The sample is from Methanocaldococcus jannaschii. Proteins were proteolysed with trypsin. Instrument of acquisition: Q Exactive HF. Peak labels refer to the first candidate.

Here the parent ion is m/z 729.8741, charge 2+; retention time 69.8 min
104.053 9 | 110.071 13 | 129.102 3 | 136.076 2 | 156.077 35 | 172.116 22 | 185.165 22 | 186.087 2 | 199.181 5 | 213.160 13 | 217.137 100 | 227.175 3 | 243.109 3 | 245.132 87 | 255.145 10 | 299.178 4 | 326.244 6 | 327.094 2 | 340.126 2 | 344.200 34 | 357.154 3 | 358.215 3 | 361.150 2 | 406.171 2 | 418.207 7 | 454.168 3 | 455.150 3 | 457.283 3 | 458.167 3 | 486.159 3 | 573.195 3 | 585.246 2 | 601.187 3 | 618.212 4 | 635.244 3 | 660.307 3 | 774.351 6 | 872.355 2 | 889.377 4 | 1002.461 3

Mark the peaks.
156.08 [y1 +H], 255.15 [y2 +V], 418.21 [y3 +Y], 660.31 [y6 +GGQ], 774.35 [y7 +N], 889.38 [y8 +D], 1002.46 [y9 +L], 245.13 [b2 +MI], 344.20 [b3 +V], 457.28 [b4 +I], 872.36 [y8-NH3], 217.14 [a2], 185.17 [int. IV-CO], 186.09 [int. GQ], 199.18 [int. IL-CO], 213.16 [int. IV], 227.18 [int. IL], 243.11 [int. GGQ], 326.24 [int. IVI], 357.15 [int. NGGQ], 406.17 [int. GGQY], 104.05 [immonium M], 110.07 [immonium H], 136.08 [immonium Y]

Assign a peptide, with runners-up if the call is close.
MIVILDNGGQYVH
Posterior probability: 99%

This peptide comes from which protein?
GMP synthase [glutamine-hydrolyzing] subunit A (guaAA, Q58970), residues 1 to 13.

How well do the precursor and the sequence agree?
Referenced to the computed m/z of 729.8741, the error is 0.0 ppm.

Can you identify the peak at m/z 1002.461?
Peak at m/z 1002.461, assigned y9: the last 9 residues (LDNGGQYVH), charge 1+.

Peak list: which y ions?
y1, y2, y3, y6, y7, y8 and y9.